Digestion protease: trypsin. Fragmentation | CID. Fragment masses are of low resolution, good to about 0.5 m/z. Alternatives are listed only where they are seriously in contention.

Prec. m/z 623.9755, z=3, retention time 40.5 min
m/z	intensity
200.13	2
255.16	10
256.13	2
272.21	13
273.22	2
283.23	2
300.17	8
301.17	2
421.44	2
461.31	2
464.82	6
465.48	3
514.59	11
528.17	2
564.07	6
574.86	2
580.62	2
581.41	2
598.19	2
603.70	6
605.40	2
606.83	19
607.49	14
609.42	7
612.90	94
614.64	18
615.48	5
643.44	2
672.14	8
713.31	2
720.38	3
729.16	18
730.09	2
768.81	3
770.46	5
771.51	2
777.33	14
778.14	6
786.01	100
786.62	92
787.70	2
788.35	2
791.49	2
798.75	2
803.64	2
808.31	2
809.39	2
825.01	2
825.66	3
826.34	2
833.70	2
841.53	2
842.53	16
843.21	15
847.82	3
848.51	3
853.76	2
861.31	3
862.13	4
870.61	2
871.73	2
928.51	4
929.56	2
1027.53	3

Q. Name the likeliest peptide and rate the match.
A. {"WLNNDTVVSAGHDSNIK": "99%"}

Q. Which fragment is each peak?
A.
m/z 786.01: y_15 2+
m/z 614.64: y_12 2+
m/z 729.16: y_14 2+
m/z 842.53: y_16 2+
m/z 777.33: y_15-H2O 2+ or y_15-NH3 2+
m/z 272.21: a_2
m/z 514.59: y_10 2+
m/z 300.17: b_2
m/z 672.14: y_13 2+
m/z 564.07: y_11 2+
m/z 464.82: y_9 2+
m/z 770.46: y_7
m/z 928.51: y_9
m/z 1027.53: y_10
m/z 528.17: b_4
m/z 461.31: y_4
m/z 826.34: b_7-NH3
m/z 421.44: y_8 2+
m/z 771.51: y_7 isotope
m/z 929.56: y_9 isotope

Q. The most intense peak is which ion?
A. Assignment for m/z 786.01: y_15 2+, i.e. the last 15 residues (NNDTVVSAGHDSNIK), charge 2+.